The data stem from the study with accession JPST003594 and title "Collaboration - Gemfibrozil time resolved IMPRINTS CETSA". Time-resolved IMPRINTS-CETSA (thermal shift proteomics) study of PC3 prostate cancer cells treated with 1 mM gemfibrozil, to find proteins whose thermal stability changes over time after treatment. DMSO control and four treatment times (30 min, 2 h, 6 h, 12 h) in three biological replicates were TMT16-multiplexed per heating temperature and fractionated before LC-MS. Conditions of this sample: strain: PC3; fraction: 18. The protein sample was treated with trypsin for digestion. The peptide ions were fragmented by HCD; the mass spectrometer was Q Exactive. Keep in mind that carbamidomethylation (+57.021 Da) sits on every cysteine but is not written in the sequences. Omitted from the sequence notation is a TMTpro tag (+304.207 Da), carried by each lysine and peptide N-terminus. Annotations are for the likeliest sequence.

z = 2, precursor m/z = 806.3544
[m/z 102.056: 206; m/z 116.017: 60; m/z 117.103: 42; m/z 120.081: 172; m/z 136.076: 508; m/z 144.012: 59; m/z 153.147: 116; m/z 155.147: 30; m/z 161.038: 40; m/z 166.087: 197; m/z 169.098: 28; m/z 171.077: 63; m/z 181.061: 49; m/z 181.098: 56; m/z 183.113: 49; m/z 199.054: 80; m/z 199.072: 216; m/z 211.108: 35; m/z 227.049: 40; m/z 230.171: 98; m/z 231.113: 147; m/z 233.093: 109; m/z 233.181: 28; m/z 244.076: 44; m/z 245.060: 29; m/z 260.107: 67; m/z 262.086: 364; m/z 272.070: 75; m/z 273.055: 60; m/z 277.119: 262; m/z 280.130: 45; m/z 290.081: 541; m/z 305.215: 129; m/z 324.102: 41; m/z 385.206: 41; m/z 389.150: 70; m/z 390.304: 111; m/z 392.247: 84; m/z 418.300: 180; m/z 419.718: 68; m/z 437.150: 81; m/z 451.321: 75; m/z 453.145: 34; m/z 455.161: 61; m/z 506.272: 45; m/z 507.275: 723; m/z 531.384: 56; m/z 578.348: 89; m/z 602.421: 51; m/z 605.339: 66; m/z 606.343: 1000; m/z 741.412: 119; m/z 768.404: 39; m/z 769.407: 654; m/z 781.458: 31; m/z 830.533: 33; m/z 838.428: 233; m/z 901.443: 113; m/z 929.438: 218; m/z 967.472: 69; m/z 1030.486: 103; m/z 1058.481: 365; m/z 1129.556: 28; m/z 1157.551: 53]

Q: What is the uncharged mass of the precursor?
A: 1610.694 Da, found by subtracting 1.00728 from the m/z and multiplying the difference by 2.

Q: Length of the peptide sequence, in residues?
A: 10 amino acid residues.

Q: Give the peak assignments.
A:
166.09	y1+ +F
455.16	y3+ +CE
392.25	b1+ +S
507.28	b2+ +D
606.34	b3+ +V
769.41	b4+ +Y
929.44	b5+ +C
1058.48	b6+ +E
1157.55	b7+ +V
277.12	y2-H2O+
437.15	y3-H2O+
578.35	a3+
741.41	a4+
901.44	a5+
1030.49	a6+
1129.56	a7+
260.11	internal VC
262.09	internal CE-CO
272.07	internal CE-H2O
290.08	internal CE
324.10	internal YC
389.15	internal CEV
453.15	internal YCE
102.06	imm E
120.08	imm F
136.08	imm Y
305.22	intact tag

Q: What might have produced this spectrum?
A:
1. SDVYCEVCEF (confidence 99%)

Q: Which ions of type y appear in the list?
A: y1 and y3.